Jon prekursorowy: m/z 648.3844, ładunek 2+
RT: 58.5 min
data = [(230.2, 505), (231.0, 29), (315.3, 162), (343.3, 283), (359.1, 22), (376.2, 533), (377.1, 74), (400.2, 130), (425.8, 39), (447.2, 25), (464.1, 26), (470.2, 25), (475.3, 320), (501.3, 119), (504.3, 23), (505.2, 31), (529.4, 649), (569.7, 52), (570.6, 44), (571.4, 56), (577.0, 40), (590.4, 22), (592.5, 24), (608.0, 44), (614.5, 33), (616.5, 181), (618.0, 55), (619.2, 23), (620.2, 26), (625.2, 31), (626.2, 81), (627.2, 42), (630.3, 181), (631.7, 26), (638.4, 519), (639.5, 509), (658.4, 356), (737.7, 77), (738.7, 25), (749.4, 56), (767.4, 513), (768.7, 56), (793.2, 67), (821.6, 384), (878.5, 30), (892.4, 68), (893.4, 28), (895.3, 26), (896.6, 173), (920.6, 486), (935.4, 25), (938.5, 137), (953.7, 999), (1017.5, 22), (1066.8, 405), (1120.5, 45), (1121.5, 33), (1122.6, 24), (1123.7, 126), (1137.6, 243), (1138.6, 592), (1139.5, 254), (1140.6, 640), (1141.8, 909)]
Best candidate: [TMT6plex]-LGEEYVK[TMT6plex], 0.99
Mods: a TMT 6/10/11-plex tag on the N-terminus and a TMT 6/10/11-plex tag on K7 | Chemical formula: C54[13C]8H100N10[15N]2O17 | Mass error: +0.3 ppm | Intensity explained: 49% | Bonds covered: 6 of 6 | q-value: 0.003 | Neutral mass: 1294.754 Da
Ions assigned:
315.3 a1
343.3 b1
376.2 y1
377.1 y1 isotope
400.2 b2
475.3 y2
501.3 a3
529.4 b3
638.4 y3
658.4 b4
749.4 y4-H2O
767.4 y4
821.6 b5
878.5 y5-H2O
896.6 y5
920.6 b6
935.4 y6-H2O
953.7 y6

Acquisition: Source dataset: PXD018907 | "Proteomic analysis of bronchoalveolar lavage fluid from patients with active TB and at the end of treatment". Species sampled: Homo sapiens. Exploratory study of the host proteome in bronchoalveolar lavage fluid supernatant from tuberculosis patients, comparing active pretreatment TB cases with clinically cured patients at the end of standard 6-month therapy (one of whom later relapsed). All ten patient samples were multiplexed in a single TMT 10-plex set and fractionated into 10 fractions before LC-MS. Sample details: material: bronchoalveolar lavage fluid supernatant; mixed groups: active TB pretreatment and end of treatment in one TMT set; extract: albumin and IgG depleted, C18 StageTip fractionated peptides; fraction: fraction 3. For digestion, trypsin was used. How were the spectra acquired? On Orbitrap Fusion Lumos, using CID. Fragment m/z values are accurate only to about 0.5.